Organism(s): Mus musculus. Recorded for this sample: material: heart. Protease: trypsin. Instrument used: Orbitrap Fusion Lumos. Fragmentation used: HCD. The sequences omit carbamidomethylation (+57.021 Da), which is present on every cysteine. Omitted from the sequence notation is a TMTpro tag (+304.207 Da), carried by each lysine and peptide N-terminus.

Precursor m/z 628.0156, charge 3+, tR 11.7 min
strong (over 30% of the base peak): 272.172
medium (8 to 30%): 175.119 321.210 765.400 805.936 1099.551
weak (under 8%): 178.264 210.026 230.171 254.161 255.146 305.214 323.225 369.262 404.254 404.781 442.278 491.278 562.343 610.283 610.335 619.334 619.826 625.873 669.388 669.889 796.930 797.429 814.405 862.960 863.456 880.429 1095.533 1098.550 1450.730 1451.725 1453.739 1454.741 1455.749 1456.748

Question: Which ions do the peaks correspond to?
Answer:
| m/z | ion |
|---|---|
| 175.119 | y1 |
| 254.161 | y2-H2O |
| 255.146 | y2-NH3 |
| 272.172 | y2 |
| 305.214 | whole tag |
| 369.262 | b1^2 |
| 404.781 | b2^2 |
| 625.873 | b6^2 |
| 669.388 | b7^2 |
| 796.930 | b10-H2O^2 |
| 797.429 | b10-NH3^2 |
| 805.936 | b10^2 |

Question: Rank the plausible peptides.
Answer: KAGQEQSASDPR
Chance of being right: 0.99

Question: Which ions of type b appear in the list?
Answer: b1, b2, b6, b7 and b10.

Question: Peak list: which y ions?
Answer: y1 and y2.

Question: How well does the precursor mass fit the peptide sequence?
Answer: We calculate m/z 628.0140, so the error is +2.6 ppm.